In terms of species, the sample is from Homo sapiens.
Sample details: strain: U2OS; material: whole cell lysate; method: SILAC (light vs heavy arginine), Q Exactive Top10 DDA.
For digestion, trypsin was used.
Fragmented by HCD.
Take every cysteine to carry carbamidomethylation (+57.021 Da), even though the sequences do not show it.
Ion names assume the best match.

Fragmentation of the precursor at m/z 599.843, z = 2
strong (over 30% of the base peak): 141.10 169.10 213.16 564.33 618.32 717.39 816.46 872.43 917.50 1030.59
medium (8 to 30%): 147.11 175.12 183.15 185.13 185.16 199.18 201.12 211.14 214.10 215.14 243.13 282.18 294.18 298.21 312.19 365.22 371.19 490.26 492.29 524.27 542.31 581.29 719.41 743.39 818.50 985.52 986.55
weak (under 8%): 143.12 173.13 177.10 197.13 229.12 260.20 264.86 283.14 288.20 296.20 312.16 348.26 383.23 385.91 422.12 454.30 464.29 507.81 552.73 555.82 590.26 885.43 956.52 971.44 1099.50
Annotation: 175.12 y1 +R, 490.26 y4 +SID, 618.32 y5 +Q, 717.39 y6 +V, 816.46 y7 +V, 917.50 y8 +T, 1030.59 y9 +L, 564.33 y10++ +P, 169.10 b2 +AP, 282.18 b3 +L, 383.23 b4 +T, 365.22 b4-H2O, 464.29 b5-H2O, 141.10 a2, 173.13 internal-TV-CO, 183.15 internal-PL-CO, 197.13 internal-LT-H2O, 201.12 internal-TV, 211.14 internal-PL, 215.14 internal-LT, 229.12 internal-ID, 294.18 internal-PLT-H2O, 312.19 internal-PLT
Proposed sequence: APLTVVQSIDR
Certainty: confident, 99%
Alternative assignments: n/a
Modified residues: none
Formula: C52H91N15O17
Matched intensity: 58%
From protein: Microtubule-actin cross-linking factor 1, isoforms 1/2/3/4/5 (MACF1, Q9UPN3)
Protein positions: 2481-2491